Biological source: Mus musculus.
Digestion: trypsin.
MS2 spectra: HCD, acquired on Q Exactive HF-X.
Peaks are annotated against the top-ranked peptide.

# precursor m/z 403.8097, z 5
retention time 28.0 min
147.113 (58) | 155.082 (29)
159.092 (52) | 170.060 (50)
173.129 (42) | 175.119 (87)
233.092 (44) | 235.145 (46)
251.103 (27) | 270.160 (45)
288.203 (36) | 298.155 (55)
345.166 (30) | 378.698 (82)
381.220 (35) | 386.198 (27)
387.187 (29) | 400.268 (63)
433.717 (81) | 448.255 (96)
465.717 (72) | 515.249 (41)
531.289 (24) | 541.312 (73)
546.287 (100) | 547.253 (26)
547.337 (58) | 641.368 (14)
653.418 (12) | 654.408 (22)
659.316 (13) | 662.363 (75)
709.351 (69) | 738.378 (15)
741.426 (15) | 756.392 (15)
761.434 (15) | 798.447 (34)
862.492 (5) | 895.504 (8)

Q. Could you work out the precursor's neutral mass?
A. The value is 2014.012 Da, the product of (m/z − 1.00728) and 5.

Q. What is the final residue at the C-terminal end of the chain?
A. Arginine, i.e. R.

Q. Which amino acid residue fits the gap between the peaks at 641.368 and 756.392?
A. Between the peaks lies a gap of 115.024, matching aspartate (D), for which the residue mass is 115.027.

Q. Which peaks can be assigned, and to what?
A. 175.12 y1, 378.70 b7++, 381.22 y6++, 400.27 y3, 546.29 y9++, 547.34 y4, 641.37 b6, 662.36 y5, 738.38 b7-H2O, 756.39 b7, 761.43 y6, 862.49 y7

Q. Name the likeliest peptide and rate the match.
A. GKKPTEDPANDTVDFPKR
Match confidence: almost certain
Probable co-eluting peptide: WKPGSLASHVK, charge 3, m/z 403.90; its peaks: 147.11 y1, 541.31 y5, 741.43 y7, 798.45 y8, 895.50 y9